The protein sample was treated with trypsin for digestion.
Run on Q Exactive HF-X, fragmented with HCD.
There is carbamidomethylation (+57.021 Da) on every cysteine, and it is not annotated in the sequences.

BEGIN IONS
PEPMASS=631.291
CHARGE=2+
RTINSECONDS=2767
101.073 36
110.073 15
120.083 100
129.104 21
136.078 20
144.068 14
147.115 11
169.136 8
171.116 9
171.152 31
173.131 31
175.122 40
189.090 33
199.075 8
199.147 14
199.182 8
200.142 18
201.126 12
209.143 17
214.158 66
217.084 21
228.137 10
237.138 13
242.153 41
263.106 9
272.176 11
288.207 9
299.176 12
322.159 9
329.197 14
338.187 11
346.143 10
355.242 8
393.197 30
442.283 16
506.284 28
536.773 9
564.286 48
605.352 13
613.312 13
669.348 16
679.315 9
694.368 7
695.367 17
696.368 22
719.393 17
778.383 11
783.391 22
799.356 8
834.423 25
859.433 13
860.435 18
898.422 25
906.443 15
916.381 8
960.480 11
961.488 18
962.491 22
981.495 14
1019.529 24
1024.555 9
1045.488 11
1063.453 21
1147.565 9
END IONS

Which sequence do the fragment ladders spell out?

The precursor at m/z 631.291 with charge 2+ has a neutral mass of 1260.567 Da.

y-ion ladder, read starting at the C-terminus, from H2O plus a proton (19.018):
y1 175.122: +156.104 = R
y2 322.159: +147.037 = M(+15.99)
y3 393.197: +71.038 = A
y4 506.284: +113.087 = L/I
y5 669.348: +163.064 = Y
y6 783.391: +114.043 = N
y7 898.422: +115.031 = D
y8 1045.488: +147.066 = F
Spacing between the final y ion and MH+: 216.09 = tentatively D + T, or E + S, order unknown

That gives [gap 216.09]FDNYLAM[Oxidation]R; these steps do not settle the rest. I and L are not distinguished.

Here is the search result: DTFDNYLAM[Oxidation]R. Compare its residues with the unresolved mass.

DT weighs 216.075, for the gap of 216.09.
Its calculated mass is 1260.544 Da, and the precursor gives 1260.567.

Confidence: 99%
Annotated peaks: 120.083 = Imm-F, 136.078 = Imm-Y, 175.122 = y1, 189.090 = a2, 199.075 = b2-H2O, 217.084 = b2, 322.159 = y2, 329.197 = y3-CH4SO, 346.143 = b3-H2O, 393.197 = y3, 442.283 = y4-CH4SO, 506.284 = y4, 605.352 = y5-CH4SO, 669.348 = y5, 719.393 = y6-CH4SO, 783.391 = y6, 834.423 = y7-CH4SO, 898.422 = y7, 981.495 = y8-CH4SO, 1045.488 = y8